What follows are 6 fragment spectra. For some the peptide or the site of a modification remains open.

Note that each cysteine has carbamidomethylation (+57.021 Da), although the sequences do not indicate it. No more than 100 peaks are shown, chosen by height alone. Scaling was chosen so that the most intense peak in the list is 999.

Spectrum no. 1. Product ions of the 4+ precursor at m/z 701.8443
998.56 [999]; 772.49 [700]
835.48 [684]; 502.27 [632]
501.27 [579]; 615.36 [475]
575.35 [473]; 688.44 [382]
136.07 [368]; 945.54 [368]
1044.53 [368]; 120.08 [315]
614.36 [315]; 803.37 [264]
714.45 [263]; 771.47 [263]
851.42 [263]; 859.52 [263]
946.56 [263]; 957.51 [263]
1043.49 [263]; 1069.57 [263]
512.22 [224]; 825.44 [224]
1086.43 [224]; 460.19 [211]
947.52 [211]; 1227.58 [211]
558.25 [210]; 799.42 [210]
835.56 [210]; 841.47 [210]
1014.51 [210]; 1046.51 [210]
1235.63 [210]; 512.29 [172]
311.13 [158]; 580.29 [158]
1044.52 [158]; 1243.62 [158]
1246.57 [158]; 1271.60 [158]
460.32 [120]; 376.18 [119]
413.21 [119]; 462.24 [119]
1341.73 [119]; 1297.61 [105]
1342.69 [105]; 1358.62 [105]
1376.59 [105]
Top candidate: TDGFVITHGTDTMEETAYFLDLTVK
Estimated probability: 0.90
Alternative assignments: none
Peak assignments:
| m/z | ion |
|---|---|
| 998.56 | y8 |
| 835.48 | y7 |
| 575.35 | y5 |
| 120.08 | immonium F |
| 1069.57 | y9 |
| 1227.58 | b12-18 |
| 460.32 | y4 |
| 1358.62 | b13-18 |
| 1376.59 | b13 |

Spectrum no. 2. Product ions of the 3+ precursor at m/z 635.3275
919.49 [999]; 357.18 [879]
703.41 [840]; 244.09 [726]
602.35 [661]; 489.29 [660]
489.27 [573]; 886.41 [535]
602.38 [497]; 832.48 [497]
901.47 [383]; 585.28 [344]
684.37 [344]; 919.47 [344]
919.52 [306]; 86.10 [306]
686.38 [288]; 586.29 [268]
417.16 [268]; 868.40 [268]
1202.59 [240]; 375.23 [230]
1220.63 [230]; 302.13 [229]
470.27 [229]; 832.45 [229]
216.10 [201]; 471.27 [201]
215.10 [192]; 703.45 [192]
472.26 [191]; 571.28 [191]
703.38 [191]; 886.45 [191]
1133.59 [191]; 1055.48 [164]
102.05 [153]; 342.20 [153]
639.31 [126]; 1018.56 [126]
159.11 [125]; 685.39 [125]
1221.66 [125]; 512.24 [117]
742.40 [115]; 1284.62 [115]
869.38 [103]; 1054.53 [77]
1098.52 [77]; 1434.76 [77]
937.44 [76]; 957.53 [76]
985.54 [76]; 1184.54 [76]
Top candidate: NELLDVSDVSETINSIR
Estimated probability: 0.99
Alternative assignments: none
Peak assignments:
| m/z | ion |
|---|---|
| 919.49 | y8 |
| 357.18 | b3 |
| 703.41 | y6 |
| 244.09 | b2 |
| 489.27 | y4 |
| 886.41 | b8 |
| 901.47 | y8-18 |
| 585.28 | b5 |
| 684.37 | b6 |
| 86.10 | immonium L/I |
| 686.38 | y6-17 |
| 417.16 | internal DVSD |
| 868.40 | b8-18 |
| 1202.59 | y11-18 |
| 375.23 | y3 |
| 1220.63 | y11 |
| 302.13 | internal DVS |
| 832.45 | y7 |
| 216.10 | a2 |
| 471.27 | y4-18 |
| 215.10 | internal DV |
| 472.26 | y4-17 |
| 886.45 | y16-18^2 |
| 1133.59 | y10 |
| 1055.48 | b10-17 |
| 1018.56 | y9 |
| 685.39 | y6-18 |
| 1284.62 | b12-18 |
| 869.38 | b8-17 |
| 1184.54 | b11-17 |

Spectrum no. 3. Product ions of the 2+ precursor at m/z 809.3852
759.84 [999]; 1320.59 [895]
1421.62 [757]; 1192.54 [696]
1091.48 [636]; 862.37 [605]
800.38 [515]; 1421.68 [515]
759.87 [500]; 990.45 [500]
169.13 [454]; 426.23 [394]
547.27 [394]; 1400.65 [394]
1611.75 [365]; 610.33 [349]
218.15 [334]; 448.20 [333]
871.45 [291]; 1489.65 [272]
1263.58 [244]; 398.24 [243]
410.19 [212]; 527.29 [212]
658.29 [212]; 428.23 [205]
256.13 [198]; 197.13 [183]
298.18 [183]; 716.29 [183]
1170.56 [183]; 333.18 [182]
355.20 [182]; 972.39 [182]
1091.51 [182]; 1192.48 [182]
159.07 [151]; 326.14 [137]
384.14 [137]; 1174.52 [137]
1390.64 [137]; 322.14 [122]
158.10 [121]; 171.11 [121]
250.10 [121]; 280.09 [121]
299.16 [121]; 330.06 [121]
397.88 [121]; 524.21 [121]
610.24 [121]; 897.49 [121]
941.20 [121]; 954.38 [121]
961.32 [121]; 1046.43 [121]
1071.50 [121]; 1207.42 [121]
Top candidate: VPTGATTQDAEVDDAK
Estimated probability: 0.99
Alternative assignments: none
Peak assignments:
| m/z | ion |
|---|---|
| 759.84 | y15^2 |
| 1320.59 | y13 |
| 1421.62 | y14 |
| 1192.54 | y11 |
| 1091.48 | y10 |
| 862.37 | y8 |
| 800.38 | prec-18^2 |
| 990.45 | y9 |
| 169.13 | a2 |
| 426.23 | b5 |
| 547.27 | y5 |
| 218.15 | y2 |
| 448.20 | y4 |
| 1263.58 | y12 |
| 398.24 | a5 |
| 527.29 | b6 |
| 197.13 | b2 |
| 298.18 | b3 |
| 1170.56 | b12 |
| 333.18 | y3 |
| 355.20 | b4 |
| 1174.52 | y11-18 |
| 1071.50 | b11 |

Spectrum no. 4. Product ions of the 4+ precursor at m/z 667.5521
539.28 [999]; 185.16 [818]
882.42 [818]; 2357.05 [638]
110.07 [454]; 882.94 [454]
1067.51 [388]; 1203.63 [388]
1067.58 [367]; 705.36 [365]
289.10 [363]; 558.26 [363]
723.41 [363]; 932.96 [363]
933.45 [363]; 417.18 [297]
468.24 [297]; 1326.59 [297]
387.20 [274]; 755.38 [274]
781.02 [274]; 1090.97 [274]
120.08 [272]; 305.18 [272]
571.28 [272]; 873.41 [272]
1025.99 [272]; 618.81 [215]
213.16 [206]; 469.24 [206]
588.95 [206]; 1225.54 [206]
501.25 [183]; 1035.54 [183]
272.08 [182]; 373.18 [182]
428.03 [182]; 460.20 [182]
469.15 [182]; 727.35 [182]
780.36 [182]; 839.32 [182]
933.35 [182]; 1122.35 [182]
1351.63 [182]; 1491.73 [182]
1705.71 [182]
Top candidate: VICQGFTGS(ph)QGTFHSEQAIAYGTK
Estimated probability: 0.55
Alternative assignments: VICQGFTGSQGTFHS(ph)EQAIAYGTK [0.25]; VICQGFTGSQGT(ph)FHSEQAIAYGTK [0.05]
Same sequence; the site is what is uncertain.
Peak assignments (best match):
| m/z | ion |
|---|---|
| 539.28 | y5 |
| 185.16 | a2 |
| 882.42 | y17-98^2 |
| 2357.05 | y22-98 |
| 110.07 | immonium H |
| 705.36 | b6 |
| 289.10 | internal CQ |
| 558.26 | b5 |
| 723.41 | y7 |
| 932.96 | y18-98^2 |
| 468.24 | y4 |
| 755.38 | y14^2 |
| 120.08 | immonium F |
| 305.18 | y3 |
| 213.16 | b2 |
| 501.25 | b4 |
| 373.18 | b3 |
| 1491.73 | y14-18 |

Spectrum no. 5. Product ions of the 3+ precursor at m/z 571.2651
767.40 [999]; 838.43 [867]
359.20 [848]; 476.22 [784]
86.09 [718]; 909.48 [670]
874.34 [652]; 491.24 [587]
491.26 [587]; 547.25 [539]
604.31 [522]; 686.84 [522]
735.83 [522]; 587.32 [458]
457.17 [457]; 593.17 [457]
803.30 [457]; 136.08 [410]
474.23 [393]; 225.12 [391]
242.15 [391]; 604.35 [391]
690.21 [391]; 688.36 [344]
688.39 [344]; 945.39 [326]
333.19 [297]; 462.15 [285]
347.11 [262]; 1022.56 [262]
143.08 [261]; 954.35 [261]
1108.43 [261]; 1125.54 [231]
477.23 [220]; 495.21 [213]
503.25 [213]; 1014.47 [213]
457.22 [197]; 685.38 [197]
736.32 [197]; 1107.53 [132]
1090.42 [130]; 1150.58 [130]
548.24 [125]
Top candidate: MDDCAPIAAYISQEK
Estimated probability: 0.99
Alternative assignments: none
Peak assignments:
| m/z | ion |
|---|---|
| 767.40 | y6 |
| 838.43 | y7 |
| 86.09 | immonium L/I |
| 909.48 | y8 |
| 874.34 | b8 |
| 491.24 | y4 |
| 587.32 | y11-17^2 |
| 593.17 | b5 |
| 803.30 | b7 |
| 136.08 | immonium Y |
| 690.21 | b6 |
| 945.39 | b9 |
| 1022.56 | y9 |
| 143.08 | internal AA |
| 1108.43 | b10 |
| 1090.42 | b10-18 |

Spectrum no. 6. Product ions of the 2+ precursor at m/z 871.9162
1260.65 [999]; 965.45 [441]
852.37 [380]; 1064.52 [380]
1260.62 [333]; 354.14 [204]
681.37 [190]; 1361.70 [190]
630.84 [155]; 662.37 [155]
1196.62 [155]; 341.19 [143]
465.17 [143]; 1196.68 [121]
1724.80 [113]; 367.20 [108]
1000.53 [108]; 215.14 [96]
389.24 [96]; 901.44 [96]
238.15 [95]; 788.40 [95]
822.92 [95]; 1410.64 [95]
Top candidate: S(ph)TLTPVVISNM(ox)DEIK
Estimated probability: 0.65
Alternative assignments: ST(ph)LTPVVISNM(ox)DEIK [0.20]
Same sequence; the site is what is uncertain.
Peak assignments (best match):
| m/z | ion |
|---|---|
| 1260.65 | y11 |
| 965.45 | y8 |
| 852.37 | y7 |
| 1064.52 | y9 |
| 354.14 | a3 |
| 1361.70 | y12 |
| 630.84 | y11^2 |
| 465.17 | b4-18 |
| 1000.53 | y9-64 |
| 389.24 | y3 |
| 788.40 | y14^2 |
| 822.92 | prec-98^2 |

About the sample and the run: Derived from Escherichia coli. Digested with trypsin. Note that the instrument was TripleTOF 5600.